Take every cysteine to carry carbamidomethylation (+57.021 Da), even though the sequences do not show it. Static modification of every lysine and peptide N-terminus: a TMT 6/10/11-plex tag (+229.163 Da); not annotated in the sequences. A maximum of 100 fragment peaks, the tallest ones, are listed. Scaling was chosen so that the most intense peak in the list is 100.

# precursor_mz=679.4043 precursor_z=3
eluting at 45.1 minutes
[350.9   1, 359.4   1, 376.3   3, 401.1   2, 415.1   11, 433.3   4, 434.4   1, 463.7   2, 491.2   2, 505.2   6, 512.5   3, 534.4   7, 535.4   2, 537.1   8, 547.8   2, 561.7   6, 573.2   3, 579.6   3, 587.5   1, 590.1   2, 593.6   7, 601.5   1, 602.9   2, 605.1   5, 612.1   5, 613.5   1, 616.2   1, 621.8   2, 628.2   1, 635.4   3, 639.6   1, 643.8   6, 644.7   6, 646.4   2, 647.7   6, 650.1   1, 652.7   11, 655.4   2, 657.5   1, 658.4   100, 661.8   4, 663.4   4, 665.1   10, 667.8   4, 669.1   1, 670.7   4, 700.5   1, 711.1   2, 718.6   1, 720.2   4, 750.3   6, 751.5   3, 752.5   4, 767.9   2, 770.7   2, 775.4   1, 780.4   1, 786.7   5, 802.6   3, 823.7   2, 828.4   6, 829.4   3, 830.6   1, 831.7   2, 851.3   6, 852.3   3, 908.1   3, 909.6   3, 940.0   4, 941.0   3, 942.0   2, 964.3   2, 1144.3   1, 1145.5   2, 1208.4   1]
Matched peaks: 376.3 -> y1 +K, 433.3 -> y2 +G, 534.4 -> y3 +T, 663.4 -> y4 +E, 750.3 -> y5 +S, 851.3 -> y6 +T, 828.4 -> b3 +KLQ, 643.8 -> b7 2+, 802.6 -> b10 2+ +SET, 415.1 -> b3 2+ or y2-H2O, 434.4 -> y2 M+1, 535.4 -> y3 M+1, 751.5 -> y5 M+1, 829.4 -> b3 M+1, 852.3 -> y6 M+1
Matches:
1. KLQPM(ox)ITSETGK (firm, 99%)
Mods: oxidation on M5 | Chemical formula: C81[13C]12H161N18[15N]3O26S | Calculated monoisotopic mass: 2035.1956 Da | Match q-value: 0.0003 | From protein: Serum response factor (SRF, P11831) | Protein positions: 201-212 | Species: Homo sapiens | Order not fixed by the main ion series: K1-Q3, P4-I6

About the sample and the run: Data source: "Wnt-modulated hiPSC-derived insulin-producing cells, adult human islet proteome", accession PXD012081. Sample: Homo sapiens. Sample details: run type: fraction series; material: hiPSC-derived pancreatic endocrine cells and adult pancreatic islets (mixed in TMT pool); extract: basic pH reversed-phase peptide fraction. The proteins underwent trypsin digestion. Spectra were recorded on Orbitrap Fusion using CID fragmentation. Fragment m/z values are accurate only to about 0.5.